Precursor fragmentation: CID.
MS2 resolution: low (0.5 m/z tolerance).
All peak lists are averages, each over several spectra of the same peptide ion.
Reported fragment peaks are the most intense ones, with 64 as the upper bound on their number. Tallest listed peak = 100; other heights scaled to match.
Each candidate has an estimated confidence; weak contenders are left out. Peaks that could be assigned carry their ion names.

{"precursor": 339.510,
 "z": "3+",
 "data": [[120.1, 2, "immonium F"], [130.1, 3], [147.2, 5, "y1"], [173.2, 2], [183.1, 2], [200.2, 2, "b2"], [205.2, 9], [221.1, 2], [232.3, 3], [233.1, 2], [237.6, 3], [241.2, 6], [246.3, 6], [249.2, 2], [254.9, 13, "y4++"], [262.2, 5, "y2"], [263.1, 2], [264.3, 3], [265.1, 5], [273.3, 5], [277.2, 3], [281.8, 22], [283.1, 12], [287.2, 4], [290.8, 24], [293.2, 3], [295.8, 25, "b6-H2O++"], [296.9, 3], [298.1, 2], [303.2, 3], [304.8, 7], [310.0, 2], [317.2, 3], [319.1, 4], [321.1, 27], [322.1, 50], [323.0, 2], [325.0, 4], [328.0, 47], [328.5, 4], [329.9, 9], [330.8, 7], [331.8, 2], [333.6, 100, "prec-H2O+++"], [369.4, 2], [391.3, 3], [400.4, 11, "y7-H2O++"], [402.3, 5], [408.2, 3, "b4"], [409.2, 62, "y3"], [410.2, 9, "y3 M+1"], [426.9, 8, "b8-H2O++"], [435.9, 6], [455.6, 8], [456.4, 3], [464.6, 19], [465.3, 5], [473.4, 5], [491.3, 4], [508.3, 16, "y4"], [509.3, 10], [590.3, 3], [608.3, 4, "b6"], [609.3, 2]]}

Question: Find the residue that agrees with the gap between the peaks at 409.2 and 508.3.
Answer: The two peaks differ by 99.1; this matches valine (V), residue mass 99.1.

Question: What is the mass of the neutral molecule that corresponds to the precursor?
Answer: 1015.508 Da, which is the difference m/z − 1.00728 multiplied by 3.

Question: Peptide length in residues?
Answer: Residues: 9.

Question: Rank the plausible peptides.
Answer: AQHATVFDK
ID confidence: very strong, 99%

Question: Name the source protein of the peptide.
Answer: Small ribosomal subunit protein eS25A (rps2502, P79009), residues 16 to 24 (shared; other genes: 1).